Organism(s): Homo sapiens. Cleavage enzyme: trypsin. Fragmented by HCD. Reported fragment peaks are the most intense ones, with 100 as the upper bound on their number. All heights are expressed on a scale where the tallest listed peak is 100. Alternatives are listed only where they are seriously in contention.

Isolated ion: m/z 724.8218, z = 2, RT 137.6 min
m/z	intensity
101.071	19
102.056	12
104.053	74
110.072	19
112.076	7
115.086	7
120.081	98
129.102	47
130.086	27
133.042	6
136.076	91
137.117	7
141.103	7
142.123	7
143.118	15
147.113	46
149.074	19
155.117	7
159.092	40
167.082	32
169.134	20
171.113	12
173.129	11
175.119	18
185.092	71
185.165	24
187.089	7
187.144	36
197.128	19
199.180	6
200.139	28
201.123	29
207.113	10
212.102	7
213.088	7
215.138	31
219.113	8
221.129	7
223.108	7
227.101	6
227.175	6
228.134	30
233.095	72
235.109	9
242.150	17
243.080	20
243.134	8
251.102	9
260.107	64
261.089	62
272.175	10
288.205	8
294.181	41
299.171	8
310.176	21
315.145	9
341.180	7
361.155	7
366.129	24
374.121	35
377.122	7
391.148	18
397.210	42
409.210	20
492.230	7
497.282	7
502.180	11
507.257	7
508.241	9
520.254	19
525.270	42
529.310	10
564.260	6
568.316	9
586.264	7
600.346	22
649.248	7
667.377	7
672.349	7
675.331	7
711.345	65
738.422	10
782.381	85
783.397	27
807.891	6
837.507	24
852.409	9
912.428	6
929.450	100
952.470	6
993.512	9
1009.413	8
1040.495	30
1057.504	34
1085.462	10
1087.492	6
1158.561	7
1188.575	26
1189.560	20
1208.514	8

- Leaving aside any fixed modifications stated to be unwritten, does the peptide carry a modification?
  Modifications to report: none.

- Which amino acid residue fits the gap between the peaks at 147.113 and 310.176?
  That is a gap of 163.063, so it matches tyrosine (Y) (residue mass 163.063).

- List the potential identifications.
  - EMMQFAWQSYK, confident, 99%

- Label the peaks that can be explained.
  101.07: Q immonium, 102.06: a1, 104.05: M immonium, 120.08: F immonium, 129.10: y1-H2O, 130.09: y1-NH3, 136.08: Y immonium, 147.11: y1, 159.09: W immonium, 219.11: internal-FA, 223.11: internal-SY-CO, 233.10: a2, 243.08: b2-H2O, 251.10: internal-SY, 260.11: internal-MQ, 261.09: b2, 310.18: y2, 315.15: internal-WQ, 374.12: b3-H2O, 391.15: internal-MMQ, 397.21: y3, 502.18: b4-H2O, 507.26: y4-H2O, 508.24: y4-NH3, 520.25: y8-H2O++, 525.27: y4, 586.26: y9-NH3++, 649.25: b5-H2O, 711.35: y5, 782.38: y6, 912.43: y7-NH3, 929.45: y7, 1040.50: y8-NH3, 1057.50: y8